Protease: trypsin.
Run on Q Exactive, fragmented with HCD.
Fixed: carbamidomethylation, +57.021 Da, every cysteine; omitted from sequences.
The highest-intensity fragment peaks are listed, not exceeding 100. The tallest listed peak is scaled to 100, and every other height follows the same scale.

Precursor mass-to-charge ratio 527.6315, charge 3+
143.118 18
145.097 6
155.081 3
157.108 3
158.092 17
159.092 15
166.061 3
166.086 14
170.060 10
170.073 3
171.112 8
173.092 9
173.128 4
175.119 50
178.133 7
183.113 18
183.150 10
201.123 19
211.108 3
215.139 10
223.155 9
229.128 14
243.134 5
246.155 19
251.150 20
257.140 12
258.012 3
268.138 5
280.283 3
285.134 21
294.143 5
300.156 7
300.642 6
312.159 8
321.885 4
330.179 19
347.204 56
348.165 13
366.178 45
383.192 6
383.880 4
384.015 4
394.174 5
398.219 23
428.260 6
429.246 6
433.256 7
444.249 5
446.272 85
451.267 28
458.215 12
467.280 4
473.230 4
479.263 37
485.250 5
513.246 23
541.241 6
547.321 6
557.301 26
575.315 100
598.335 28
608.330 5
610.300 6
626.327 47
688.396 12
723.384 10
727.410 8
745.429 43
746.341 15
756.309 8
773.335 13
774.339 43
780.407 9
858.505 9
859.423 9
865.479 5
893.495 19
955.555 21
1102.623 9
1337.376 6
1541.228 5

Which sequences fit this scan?
IDLHFPLGLEVTAR - 85% / IDHLFPLGLEVTAR - 15%
The peaks leave doubt about the order of one residue pair.

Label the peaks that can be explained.
175.119 [y1], 246.155 [y2], 347.204 [y3], 446.272 [y4], 575.315 [y5], 688.396 [y6], 745.429 [y7], 858.505 [y8], 955.555 [y9], 1102.623 [y10], 479.263 [b4], 626.327 [b5], 723.384 [b6], 893.495 [b8], 157.108 [y1-H2O], 158.092 [y1-NH3], 229.128 [y2-NH3], 330.179 [y3-NH3], 428.260 [y4-H2O], 429.246 [y4-NH3], 557.301 [y5-H2O], 727.410 [y7-H2O], 211.108 [b2-H2O], 608.330 [b5-H2O], 201.123 [a2], 451.267 [a4], 598.335 [a5], 143.118 [internal LG-CO], 145.097 [internal TA-CO], 155.081 [internal TA-H2O], 171.112 [internal LG], 173.092 [internal TA], 215.139 [internal LE-CO], 223.155 [internal LH-CO], 243.134 [internal LE], 251.150 [internal LH], 257.140 [internal HF-CO], 285.134 [internal HF], 300.156 [internal GLE], 366.178 [internal DLH], 398.219 [internal LHF], 513.246 [internal DLHF]